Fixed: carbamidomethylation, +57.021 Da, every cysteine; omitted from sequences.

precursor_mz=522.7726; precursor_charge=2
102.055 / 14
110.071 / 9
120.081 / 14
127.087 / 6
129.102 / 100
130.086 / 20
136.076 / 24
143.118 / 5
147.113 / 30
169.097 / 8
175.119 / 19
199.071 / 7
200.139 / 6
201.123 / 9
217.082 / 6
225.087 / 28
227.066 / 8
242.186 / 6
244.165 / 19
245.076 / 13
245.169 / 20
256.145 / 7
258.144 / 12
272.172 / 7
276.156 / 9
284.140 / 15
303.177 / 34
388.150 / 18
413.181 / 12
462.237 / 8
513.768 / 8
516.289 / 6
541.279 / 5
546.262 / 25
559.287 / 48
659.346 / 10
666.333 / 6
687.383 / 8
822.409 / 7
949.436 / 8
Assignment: EDLKPWEK [99%]
Modifications: none
Mass error: +1.8 ppm
Peak identities:
102.055 / 14 <a1>
110.071 / 9 <unassigned>
120.081 / 14 <unassigned>
127.087 / 6 <unassigned>
129.102 / 100 <y1-H2O>
130.086 / 20 <y1-NH3>
136.076 / 24 <unassigned>
143.118 / 5 <unassigned>
147.113 / 30 <y1>
169.097 / 8 <unassigned>
175.119 / 19 <unassigned>
199.071 / 7 <unassigned>
200.139 / 6 <unassigned>
201.123 / 9 <unassigned>
217.082 / 6 <a2>
225.087 / 28 <unassigned>
227.066 / 8 <b2-H2O>
242.186 / 6 <unassigned>
244.165 / 19 <unassigned>
245.076 / 13 <b2>
245.169 / 20 <unassigned>
256.145 / 7 <unassigned>
258.144 / 12 <y2-H2O>
272.172 / 7 <unassigned>
276.156 / 9 <y2>
284.140 / 15 <unassigned>
303.177 / 34 <unassigned>
388.150 / 18 <unassigned>
413.181 / 12 <int(PWE)>
462.237 / 8 <y3>
513.768 / 8 <precursor-H2O++>
516.289 / 6 <unassigned>
541.279 / 5 <y4-H2O>
546.262 / 25 <unassigned>
559.287 / 48 <y4>
659.346 / 10 <unassigned>
666.333 / 6 <unassigned>
687.383 / 8 <y5>
822.409 / 7 <unassigned>
949.436 / 8 <unassigned>

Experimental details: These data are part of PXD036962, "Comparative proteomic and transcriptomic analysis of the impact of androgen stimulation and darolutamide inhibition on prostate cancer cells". Sample species: Homo sapiens. Recorded for this sample: strain: VCaP; material: prostate cancer cell line. Enzyme: trypsin. Spectra were recorded on Q Exactive Plus using HCD fragmentation.